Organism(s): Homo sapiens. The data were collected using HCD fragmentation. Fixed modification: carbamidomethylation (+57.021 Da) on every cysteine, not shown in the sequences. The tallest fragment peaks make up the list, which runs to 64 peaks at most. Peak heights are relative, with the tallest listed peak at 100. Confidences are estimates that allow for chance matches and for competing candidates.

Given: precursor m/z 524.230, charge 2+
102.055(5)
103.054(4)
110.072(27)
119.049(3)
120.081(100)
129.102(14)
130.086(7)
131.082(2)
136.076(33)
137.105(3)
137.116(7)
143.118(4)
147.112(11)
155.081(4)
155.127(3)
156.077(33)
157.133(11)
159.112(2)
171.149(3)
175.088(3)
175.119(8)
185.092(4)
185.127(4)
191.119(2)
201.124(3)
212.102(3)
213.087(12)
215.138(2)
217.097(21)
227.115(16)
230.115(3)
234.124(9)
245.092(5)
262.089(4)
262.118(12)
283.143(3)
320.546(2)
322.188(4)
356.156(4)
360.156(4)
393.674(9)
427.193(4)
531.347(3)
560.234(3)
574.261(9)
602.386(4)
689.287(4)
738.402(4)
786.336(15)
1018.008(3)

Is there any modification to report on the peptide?
No, none to report.

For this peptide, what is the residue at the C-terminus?
H, that is, histidine.

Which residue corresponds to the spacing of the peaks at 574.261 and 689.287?
For a gap of 115.026, the match is aspartate (D), with residue mass 115.027.

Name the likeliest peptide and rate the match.
1. FNPDFAEAH, 99%

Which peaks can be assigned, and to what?
102.06 immonium E, 110.07 immonium H, 120.08 immonium F, 156.08 y1, 185.09 internal PD-CO, 212.10 internal NP, 213.09 internal PD, 227.12 y2, 234.12 a2, 245.09 b2-NH3, 262.12 b2, 356.16 y3, 360.16 internal PDF, 393.67 y7++, 427.19 y4, 560.23 internal PDFAE, 574.26 y5, 689.29 y6, 786.34 y7

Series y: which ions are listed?
y1, y2, y3, y4, y5, y6 and y7.

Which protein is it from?
Anaphase-promoting complex subunit 5 (ANAPC5, Q9UJX4), residues 246 to 254.

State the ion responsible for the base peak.
That's immonium F at m/z 120.081, in other words the immonium ion of phenylalanine.

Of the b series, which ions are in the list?
b2.